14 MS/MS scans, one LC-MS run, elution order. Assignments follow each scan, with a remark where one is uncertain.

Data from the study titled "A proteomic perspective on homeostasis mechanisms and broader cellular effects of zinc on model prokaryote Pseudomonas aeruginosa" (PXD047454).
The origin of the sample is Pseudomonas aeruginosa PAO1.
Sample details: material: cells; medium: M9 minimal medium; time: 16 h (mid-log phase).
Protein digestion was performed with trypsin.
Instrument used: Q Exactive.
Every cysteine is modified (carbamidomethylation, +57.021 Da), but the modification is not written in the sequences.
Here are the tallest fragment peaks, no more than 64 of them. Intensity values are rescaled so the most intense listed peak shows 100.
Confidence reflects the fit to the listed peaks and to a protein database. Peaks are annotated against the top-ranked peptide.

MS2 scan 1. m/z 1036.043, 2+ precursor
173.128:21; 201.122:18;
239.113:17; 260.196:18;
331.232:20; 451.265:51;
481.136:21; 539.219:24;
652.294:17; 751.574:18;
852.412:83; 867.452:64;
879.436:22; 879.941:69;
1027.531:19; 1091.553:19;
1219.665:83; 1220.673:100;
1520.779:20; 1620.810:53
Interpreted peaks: 173.128 -> a2 | 201.122 -> b2 | 239.113 -> HT internal | 260.196 -> y2 | 331.232 -> y3 | 451.265 -> b4 | 852.412 -> b8 | 867.452 -> y8 | 879.436 -> y17++ | 1027.531 -> precursor-NH3++ | 1091.553 -> b11 | 1219.665 -> y12 | 1220.673 -> y12 13C | 1620.810 -> y16
Interpretation: TVIHTDNAPAAIGTYSQAIK
Confidence: 0.90
PTMs: none
From protein: RidA family protein (PA5339, Q9HTL9)

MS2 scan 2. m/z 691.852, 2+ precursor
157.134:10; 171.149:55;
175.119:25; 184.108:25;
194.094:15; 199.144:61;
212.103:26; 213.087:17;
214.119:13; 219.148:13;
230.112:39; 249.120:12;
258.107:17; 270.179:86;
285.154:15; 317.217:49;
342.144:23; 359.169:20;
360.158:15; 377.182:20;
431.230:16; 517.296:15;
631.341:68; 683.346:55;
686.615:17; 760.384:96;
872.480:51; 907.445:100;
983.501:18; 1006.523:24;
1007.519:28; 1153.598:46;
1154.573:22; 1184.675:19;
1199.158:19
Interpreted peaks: 212.103 -> b2-H2O | 213.087 -> b2-NH3 | 230.112 -> b2 | 258.107 -> GAE internal | 317.217 -> y3 | 359.169 -> b3-H2O | 360.158 -> b3-NH3 | 377.182 -> b3 | 517.296 -> y5 | 631.341 -> y7 | 683.346 -> precursor-NH3++ | 760.384 -> y8 | 907.445 -> y9 | 1006.523 -> y10 | 1007.519 -> y10 13C | 1153.598 -> y11
Interpretation: QTFVFEGGAEGIK
Confidence: 0.99
PTMs: none
From protein: Secreted protein (PA2464, Q9I118)

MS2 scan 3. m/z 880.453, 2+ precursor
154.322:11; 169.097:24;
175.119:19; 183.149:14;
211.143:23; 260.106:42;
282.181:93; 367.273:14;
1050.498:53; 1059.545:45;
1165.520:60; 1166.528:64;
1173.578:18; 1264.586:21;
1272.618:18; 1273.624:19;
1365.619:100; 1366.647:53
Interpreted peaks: 169.097 -> PA internal | 175.119 -> y1 | 183.149 -> a2 | 211.143 -> b2 | 260.106 -> AGM internal | 282.181 -> b3 | 1050.498 -> y10 | 1165.520 -> y11 | 1166.528 -> y11 13C | 1264.586 -> y12 | 1365.619 -> y13
Interpretation: LPAITVDSSNNTLAGMR
Confidence: 0.90
PTMs: none
From protein: B-type flagellar hook-associated protein 2 (fliD, Q9K3C5)

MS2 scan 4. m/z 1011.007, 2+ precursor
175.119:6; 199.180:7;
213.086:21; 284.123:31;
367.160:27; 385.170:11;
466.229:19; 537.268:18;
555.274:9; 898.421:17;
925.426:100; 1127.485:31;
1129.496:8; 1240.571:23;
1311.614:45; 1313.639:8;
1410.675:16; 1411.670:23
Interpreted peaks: 175.119 -> y1 | 199.180 -> a2 | 213.086 -> PD internal | 284.123 -> PDA internal | 385.170 -> PDAT internal | 555.274 -> PDATVA internal | 925.426 -> y7 | 1127.485 -> y9 | 1240.571 -> y10 | 1311.614 -> y11 | 1410.675 -> y12 | 1411.670 -> y12 13C
Interpretation: LLPDATVAISDPSWENHR
Confidence: 0.90
PTMs: none
From protein: Aspartate aminotransferase (aspC, P72173)

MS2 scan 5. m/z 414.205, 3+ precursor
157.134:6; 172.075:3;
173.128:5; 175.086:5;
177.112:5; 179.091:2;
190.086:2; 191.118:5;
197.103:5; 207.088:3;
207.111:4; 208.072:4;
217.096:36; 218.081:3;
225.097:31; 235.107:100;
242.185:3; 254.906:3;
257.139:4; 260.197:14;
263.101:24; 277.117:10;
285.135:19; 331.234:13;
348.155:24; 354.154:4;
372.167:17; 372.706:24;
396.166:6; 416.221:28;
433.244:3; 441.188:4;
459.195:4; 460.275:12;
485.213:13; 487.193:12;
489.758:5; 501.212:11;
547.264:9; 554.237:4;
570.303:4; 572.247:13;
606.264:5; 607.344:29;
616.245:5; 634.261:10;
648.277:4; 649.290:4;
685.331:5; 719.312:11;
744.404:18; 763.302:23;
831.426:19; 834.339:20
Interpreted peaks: 197.103 -> SH-CO internal | 207.088 -> SH-H2O internal | 225.097 -> SH internal | 235.107 -> a2 | 242.185 -> y2-H2O | 257.139 -> HF-CO internal | 260.197 -> y2 | 263.101 -> b2 | 277.117 -> FE internal | 285.135 -> HF internal | 331.234 -> y3 | 348.155 -> FEA internal | 354.154 -> FSH-H2O internal | 372.167 -> FSH internal | 372.706 -> y6++ | 416.221 -> y7++ | 460.275 -> y4 | 485.213 -> HFEA internal | 487.193 -> DFSH internal | 489.758 -> y8++ | 501.212 -> SHFE internal | 547.264 -> y9++ | 606.264 -> a5 | 607.344 -> y5 | 616.245 -> b5-H2O | 634.261 -> b5 | 744.404 -> y6
Interpretation: FDFSHFEAIK
Confidence: 0.99
PTMs: none
From protein: Alanine--tRNA ligase (alaS, Q9I553)

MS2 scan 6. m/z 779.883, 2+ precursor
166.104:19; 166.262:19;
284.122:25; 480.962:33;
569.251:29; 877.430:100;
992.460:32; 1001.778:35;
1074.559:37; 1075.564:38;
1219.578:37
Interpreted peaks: 284.122 -> PEG internal | 877.430 -> y8 | 992.460 -> y9 | 1219.578 -> y12
Interpretation: LPEGAVDPWGTFGGR
Confidence: 0.60

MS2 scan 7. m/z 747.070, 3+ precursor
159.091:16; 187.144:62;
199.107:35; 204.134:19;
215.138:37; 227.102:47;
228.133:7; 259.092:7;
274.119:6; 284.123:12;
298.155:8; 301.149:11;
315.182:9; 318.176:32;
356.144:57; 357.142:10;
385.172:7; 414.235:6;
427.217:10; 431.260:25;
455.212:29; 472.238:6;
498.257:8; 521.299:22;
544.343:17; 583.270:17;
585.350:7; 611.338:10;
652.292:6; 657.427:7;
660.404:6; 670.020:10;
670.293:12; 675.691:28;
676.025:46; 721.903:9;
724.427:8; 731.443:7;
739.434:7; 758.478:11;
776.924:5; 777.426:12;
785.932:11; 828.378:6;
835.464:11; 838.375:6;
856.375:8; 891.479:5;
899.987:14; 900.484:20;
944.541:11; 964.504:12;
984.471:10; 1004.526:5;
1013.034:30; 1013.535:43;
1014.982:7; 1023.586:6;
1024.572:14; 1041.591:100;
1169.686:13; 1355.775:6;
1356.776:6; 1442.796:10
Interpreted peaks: 159.091 -> imm. W | 187.144 -> a2 | 199.107 -> TP internal | 204.134 -> y2 | 215.138 -> b2 | 227.102 -> PE internal | 228.133 -> VQ internal | 259.092 -> EE internal | 274.119 -> SW internal | 284.123 -> PGE internal | 301.149 -> y3-NH3 | 315.182 -> WK internal | 318.176 -> y3 | 356.144 -> PEE internal | 385.172 -> PGET internal | 414.235 -> y4-NH3 | 431.260 -> y4 | 455.212 -> PEEV internal | 498.257 -> PGETL internal | 521.299 -> y10++ | 544.343 -> y5 | 583.270 -> PEEVQ internal | 585.350 -> y11++ | 611.338 -> PGETLL internal | 657.427 -> y6 | 675.691 -> y18+++ | 676.025 -> y18+++ 13C | 721.903 -> y13++ | 758.478 -> y7 | 776.924 -> y14-H2O++ | 785.932 -> y14++ | 835.464 -> y15++ | 891.479 -> y16-NH3++ | 899.987 -> y16++ | 900.484 -> y16++ 13C | 944.541 -> y9 | 964.504 -> y17++ | 1004.526 -> y18-NH3++ | 1013.034 -> y18++ | 1013.535 -> y18++ 13C | 1023.586 -> y10-H2O | 1024.572 -> y10-NH3 | 1041.591 -> y10 | 1169.686 -> y11 | 1355.775 -> y12 | 1356.776 -> y12 13C | 1442.796 -> y13
Interpretation: ITPEEVQSWKPGETLLLNGK
Confidence: 0.99
PTMs: none
From protein: Fumarate hydratase class I (PA4333, Q9HW68)

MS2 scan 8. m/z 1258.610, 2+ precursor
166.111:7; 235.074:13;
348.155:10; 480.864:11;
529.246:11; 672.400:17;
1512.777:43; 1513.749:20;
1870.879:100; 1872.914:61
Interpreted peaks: 235.074 -> b2 | 348.155 -> b3 | 529.246 -> b6-H2O | 672.400 -> y6 | 1512.777 -> y15 | 1870.879 -> y18
Interpretation: SM(ox)IAAGVPCTPGTEGNVADLAEALR
Confidence: 0.60

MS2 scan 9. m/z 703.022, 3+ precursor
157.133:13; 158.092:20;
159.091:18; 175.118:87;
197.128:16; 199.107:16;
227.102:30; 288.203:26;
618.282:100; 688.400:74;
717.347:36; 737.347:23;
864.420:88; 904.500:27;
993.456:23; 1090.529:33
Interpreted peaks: 158.092 -> y1-NH3 | 175.118 -> y1 | 199.107 -> PE-CO internal | 227.102 -> PE internal | 618.282 -> y6 | 717.347 -> y7 | 864.420 -> y8 | 993.456 -> y9 | 1090.529 -> y10
Interpretation: VSINTAAVFNPEFVGEAADR
Confidence: 0.90
PTMs: none
From protein: Imidazole glycerol phosphate synthase subunit hisF1 (hisF1, Q9HU44)

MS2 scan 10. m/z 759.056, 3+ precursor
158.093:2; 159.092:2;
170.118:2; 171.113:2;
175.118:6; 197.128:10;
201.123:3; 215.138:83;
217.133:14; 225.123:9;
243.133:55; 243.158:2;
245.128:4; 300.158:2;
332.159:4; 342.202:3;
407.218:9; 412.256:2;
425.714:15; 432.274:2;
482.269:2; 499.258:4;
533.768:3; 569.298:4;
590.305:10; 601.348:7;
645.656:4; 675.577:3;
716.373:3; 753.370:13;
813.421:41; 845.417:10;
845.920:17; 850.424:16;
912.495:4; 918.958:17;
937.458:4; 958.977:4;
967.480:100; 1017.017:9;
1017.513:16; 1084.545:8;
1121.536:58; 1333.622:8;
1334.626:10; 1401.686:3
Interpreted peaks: 158.093 -> y1-NH3 | 175.118 -> y1 | 197.128 -> VP internal | 201.123 -> SL internal | 215.138 -> a2 | 217.133 -> PF-CO internal | 225.123 -> b2-H2O | 243.133 -> b2 | 245.128 -> PF internal | 332.159 -> PFS internal | 342.202 -> b3 | 425.714 -> y7++ | 482.269 -> LRPD internal | 569.298 -> b10-NH3++ | 590.305 -> y5 | 601.348 -> PFSLR internal | 753.370 -> y6 | 845.417 -> y15++ | 845.920 -> y15++ 13C | 850.424 -> y7 | 918.958 -> y16++ | 937.458 -> y8 | 958.977 -> y17-NH3++ | 967.480 -> y17++ | 1017.017 -> y18++ | 1017.513 -> y18++ 13C | 1121.536 -> y10 | 1333.622 -> y12 | 1334.626 -> y12 13C
Interpretation: EIVPFSLRPDPSSPYGMNIR
Confidence: 0.99
PTMs: none
From protein: Arginine deiminase (arcA, P13981)

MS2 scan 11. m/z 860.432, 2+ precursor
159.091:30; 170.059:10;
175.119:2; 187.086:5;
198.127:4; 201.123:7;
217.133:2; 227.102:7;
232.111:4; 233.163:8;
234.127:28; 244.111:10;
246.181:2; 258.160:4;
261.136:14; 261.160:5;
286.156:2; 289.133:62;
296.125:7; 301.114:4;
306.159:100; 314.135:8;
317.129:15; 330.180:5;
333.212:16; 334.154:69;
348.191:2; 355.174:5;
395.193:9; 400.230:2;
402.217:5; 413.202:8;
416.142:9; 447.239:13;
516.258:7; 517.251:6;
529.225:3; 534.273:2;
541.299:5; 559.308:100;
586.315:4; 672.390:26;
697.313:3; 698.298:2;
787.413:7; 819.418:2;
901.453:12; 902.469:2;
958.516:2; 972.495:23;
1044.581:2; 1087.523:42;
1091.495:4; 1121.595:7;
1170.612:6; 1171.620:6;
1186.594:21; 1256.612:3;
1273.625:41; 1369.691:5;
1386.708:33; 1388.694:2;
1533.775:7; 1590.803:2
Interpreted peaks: 159.091 -> imm. W | 201.123 -> LS internal | 227.102 -> PE internal | 233.163 -> FL-CO internal | 246.181 -> y2 | 261.160 -> FL internal | 296.125 -> PES-H2O internal | 301.114 -> DAN internal | 306.159 -> a2 | 314.135 -> PES internal | 330.180 -> FLS-H2O internal | 333.212 -> y3 | 334.154 -> b2 | 348.191 -> FLS internal | 413.202 -> PESV internal | 416.142 -> DAND internal | 447.239 -> b3 | 516.258 -> b4-H2O | 534.273 -> b4 | 541.299 -> y5-H2O | 559.308 -> y5 | 672.390 -> y6 | 787.413 -> y7 | 901.453 -> y8 | 972.495 -> y9 | 1087.523 -> y10 | 1186.594 -> y11 | 1273.625 -> y12 | 1369.691 -> y13-NH3 | 1386.708 -> y13 | 1533.775 -> y14
Interpretation: WFLSVDANDLPESVK
Confidence: 0.99
PTMs: none
From protein: UDP-N-acetyl-2-amino-2-deoxy-D-glucuronate oxidase (wbpB, G3XD23)

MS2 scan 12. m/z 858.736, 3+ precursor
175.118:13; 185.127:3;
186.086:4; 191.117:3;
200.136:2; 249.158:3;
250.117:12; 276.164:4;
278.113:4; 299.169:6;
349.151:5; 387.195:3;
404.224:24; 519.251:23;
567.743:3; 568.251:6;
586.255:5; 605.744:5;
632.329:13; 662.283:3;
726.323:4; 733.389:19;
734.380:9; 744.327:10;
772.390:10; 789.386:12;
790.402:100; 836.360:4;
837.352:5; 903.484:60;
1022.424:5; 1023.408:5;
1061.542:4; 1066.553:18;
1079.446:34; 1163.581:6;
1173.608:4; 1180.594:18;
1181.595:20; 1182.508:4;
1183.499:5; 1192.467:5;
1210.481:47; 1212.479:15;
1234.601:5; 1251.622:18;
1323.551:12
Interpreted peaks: 175.118 -> y1 | 185.127 -> IA internal | 186.086 -> AN internal | 191.117 -> a2 | 250.117 -> NY-CO internal | 276.164 -> y2 | 278.113 -> NY internal | 299.169 -> IAN internal | 349.151 -> ANY internal | 387.195 -> y3-NH3 | 404.224 -> y3 | 519.251 -> y4 | 568.251 -> b5-H2O | 586.255 -> b5 | 605.744 -> b11++ | 632.329 -> y5 | 662.283 -> b12++ | 726.323 -> b7-H2O | 733.389 -> y6 | 744.327 -> b7 | 772.390 -> y7-H2O | 790.402 -> y7 | 836.360 -> b15++ | 903.484 -> y8 | 1022.424 -> b9 | 1066.553 -> y9 | 1079.446 -> b10 | 1163.581 -> y10-NH3 | 1180.594 -> y10 | 1181.595 -> y10 13C | 1192.467 -> b11-H2O | 1210.481 -> b11 | 1234.601 -> y11-NH3 | 1251.622 -> y11 | 1323.551 -> b12
Interpretation: AFEHTSAYDGMIANYLGTIDQTR
Confidence: 0.99
PTMs: none
From protein: Bifunctional purine biosynthesis protein PurH (purH, Q9HUV9)

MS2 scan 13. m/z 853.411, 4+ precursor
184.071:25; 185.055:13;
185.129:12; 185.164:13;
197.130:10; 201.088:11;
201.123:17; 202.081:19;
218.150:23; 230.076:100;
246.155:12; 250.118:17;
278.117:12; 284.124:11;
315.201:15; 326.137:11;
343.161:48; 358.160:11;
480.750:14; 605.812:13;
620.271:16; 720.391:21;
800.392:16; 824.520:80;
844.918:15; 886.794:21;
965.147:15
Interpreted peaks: 185.129 -> LA internal | 197.130 -> PV internal | 201.088 -> AE internal | 201.123 -> y2-NH3 | 202.081 -> a2 | 218.150 -> y2 | 230.076 -> b2 | 326.137 -> b3-NH3 | 343.161 -> b3 | 620.271 -> b5 | 720.391 -> y13++ | 824.520 -> y8
Interpretation: NDLNYAENFLHM(ox)MFNTPCETKPISPVLAK
Confidence: 0.30
Also possible: NDLNYAENFLHMM(ox)FNTPCETKPISPVLAK (confidence 0.30)

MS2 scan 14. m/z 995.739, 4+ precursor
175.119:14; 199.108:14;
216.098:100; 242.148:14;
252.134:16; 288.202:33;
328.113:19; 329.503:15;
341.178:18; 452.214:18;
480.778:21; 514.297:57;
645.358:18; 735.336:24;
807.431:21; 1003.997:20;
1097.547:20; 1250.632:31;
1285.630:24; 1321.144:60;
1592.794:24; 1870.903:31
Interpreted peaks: 175.119 -> y1 | 199.108 -> PT internal | 216.098 -> b2 | 242.148 -> VAA internal | 288.202 -> y2 | 328.113 -> b3-NH3 | 341.178 -> PTAA internal | 514.297 -> y4 | 1003.997 -> y16++ | 1250.632 -> y10
Interpretation: SQEPTAALDAEQVAAYLSQHPEFFVEHDELIPELR
Confidence: 0.60